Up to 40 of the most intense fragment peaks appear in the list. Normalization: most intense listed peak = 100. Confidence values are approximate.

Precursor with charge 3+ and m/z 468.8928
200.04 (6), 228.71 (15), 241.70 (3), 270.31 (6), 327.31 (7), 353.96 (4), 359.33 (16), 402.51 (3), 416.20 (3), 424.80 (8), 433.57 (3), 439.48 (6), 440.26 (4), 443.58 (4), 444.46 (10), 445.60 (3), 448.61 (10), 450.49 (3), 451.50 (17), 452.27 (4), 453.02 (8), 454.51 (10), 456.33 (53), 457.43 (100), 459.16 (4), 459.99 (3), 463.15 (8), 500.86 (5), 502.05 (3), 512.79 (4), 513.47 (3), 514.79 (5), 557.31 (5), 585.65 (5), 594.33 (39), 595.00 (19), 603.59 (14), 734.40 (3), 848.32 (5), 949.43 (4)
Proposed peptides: {"AQYHSFNTPPSR": "almost certain, 99%"}
Modified residues: none
Theoretical neutral mass: 1403.6582 Da
Backbone bonds with an ion: 6 of 11
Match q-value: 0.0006
Precursor neutral mass: 1403.657 Da
Annotated peaks: 200.04 b2 | 228.71 y4^2 | 359.33 y3 | 424.80 b7^2 | 444.46 y8-H2O^2 | 453.02 y8^2 | 456.33 y4 | 557.31 y5 | 594.33 y10-H2O^2 | 603.59 y10^2 | 734.40 b6 | 848.32 b7 | 949.43 b8

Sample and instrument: Species listed for the study: Bathymodiolus thermophilus and Bathymodiolus azoricus. Sample details: material: gill tissue. For digestion, trypsin was used. MS2 resolution: low (0.5 m/z tolerance).